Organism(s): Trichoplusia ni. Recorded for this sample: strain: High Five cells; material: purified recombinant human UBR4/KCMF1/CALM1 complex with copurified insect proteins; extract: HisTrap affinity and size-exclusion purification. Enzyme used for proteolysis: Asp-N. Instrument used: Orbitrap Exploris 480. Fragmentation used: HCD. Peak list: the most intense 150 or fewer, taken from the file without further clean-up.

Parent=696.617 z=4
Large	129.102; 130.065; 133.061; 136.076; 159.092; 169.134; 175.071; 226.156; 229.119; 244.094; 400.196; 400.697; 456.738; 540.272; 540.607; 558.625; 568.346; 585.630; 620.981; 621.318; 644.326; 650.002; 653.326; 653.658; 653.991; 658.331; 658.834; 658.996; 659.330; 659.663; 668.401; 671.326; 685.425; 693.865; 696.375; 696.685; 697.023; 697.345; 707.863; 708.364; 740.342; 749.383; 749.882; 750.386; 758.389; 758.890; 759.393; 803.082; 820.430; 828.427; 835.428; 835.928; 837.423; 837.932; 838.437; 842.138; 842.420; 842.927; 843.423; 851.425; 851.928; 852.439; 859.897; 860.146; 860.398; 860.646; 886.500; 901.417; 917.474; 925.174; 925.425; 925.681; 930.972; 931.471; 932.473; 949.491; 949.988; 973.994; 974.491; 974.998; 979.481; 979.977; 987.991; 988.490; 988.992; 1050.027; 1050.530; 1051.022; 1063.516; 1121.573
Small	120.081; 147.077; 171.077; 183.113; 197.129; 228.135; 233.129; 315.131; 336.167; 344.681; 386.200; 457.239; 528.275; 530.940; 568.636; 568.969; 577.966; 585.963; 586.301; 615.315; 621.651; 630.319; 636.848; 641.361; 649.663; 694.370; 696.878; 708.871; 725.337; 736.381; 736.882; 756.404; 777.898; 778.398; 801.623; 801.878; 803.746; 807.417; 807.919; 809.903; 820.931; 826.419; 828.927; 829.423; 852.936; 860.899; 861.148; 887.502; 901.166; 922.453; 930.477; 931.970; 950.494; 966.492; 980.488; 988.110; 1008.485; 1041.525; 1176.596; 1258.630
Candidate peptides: {"DQAVETRHALHGVTWPVSNPKTLQV": "highly likely, 90%"}
Calculated mass: 2782.4515 Da
Matched intensity: 27%
Bonds covered: 11 of 24
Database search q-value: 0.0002
Taxon: Trichoplusia ni
Stretches of unproven order: D1-Q2, V4-A9, P16-V17, S18-N19, P20-V25
Peak labels: y6 at 685.425; y8 at 886.500; b2 at 244.094; b3 at 315.131; b9 at 1008.485; b10 at 1121.573; b11 at 1258.630; b12++ at 658.331; b13++ at 707.863; b14++ at 758.389; b15++ at 851.425; b17++ at 949.491; b19++ at 1050.027; y2-H2O at 228.135; y2-NH3 at 229.119; y6-NH3 at 668.401; b14-H2O++ at 749.383; b15-H2O++ at 842.420; a9 at 980.488; internal PKTLQ at 568.346; immonium W at 159.092; b12++ 13C at 658.834; b13++ 13C at 708.364; b13++ 13C2 at 708.871; b14-H2O++ 13C at 749.882; b14-H2O++ 13C2 at 750.386; b14++ 13C at 758.890; b14++ 13C2 at 759.393; b15-H2O++ 13C at 842.927; b15-H2O++ 13C2 at 843.423; b15++ 13C at 851.928; y8 13C at 887.502; b17++ 13C at 949.988; b17++ 13C2 at 950.494; b19++ 13C at 1050.530